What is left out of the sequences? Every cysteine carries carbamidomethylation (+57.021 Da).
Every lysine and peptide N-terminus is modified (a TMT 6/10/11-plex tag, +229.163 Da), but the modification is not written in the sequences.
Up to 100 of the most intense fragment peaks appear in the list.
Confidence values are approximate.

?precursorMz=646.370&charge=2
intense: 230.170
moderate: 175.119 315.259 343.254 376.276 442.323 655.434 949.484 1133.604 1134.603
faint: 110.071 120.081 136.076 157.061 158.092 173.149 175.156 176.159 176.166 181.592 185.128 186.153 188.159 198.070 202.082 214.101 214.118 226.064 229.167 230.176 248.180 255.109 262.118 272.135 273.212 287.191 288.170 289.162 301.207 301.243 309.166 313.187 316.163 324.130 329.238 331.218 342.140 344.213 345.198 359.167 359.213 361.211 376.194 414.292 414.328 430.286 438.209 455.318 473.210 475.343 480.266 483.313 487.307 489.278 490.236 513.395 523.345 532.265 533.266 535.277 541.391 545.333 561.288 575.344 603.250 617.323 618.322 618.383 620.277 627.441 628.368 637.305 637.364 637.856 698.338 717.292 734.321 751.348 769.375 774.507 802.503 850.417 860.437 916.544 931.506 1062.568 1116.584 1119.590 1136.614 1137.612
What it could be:
  LVVNFNSNR, 99%
Molecular formula: C54[13C]4H95N16[15N]O16
Calculated mass: 1290.7247 Da
Cleavages seen: 8 of 8
Taxon: Sus scrofa
Ions assigned: 120.081: Imm-F, 158.092: y1-NH3, 175.119: y1, 230.170: whole tag, 272.135: y2-NH3, 289.162: y2, 313.187: int. VVN, 315.259: a1, 343.254: b1, 359.167: y3-NH3, 376.194: y3, 414.328: a2, 442.323: b2, 473.210: y4-NH3, 490.236: y4, 513.395: a3, 541.391: b3, 620.277: y5-NH3, 627.441: a4, 637.305: y5, 637.364: prec-H2O²⁺, 637.856: prec-NH3²⁺, 655.434: b4, 734.321: y6-NH3, 751.348: y6, 774.507: a5, 802.503: b5, 850.417: y7, 916.544: b6, 949.484: y8

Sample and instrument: The biological source of the sample is Sus scrofa domesticus. Conditions of this sample: material: lung tissue; tmt mix: control and hydrogen sulfide inhalation lung samples; fraction: fraction 4. The proteins underwent trypsin digestion. Fragmentation by HCD; spectra measured on Orbitrap Fusion Lumos.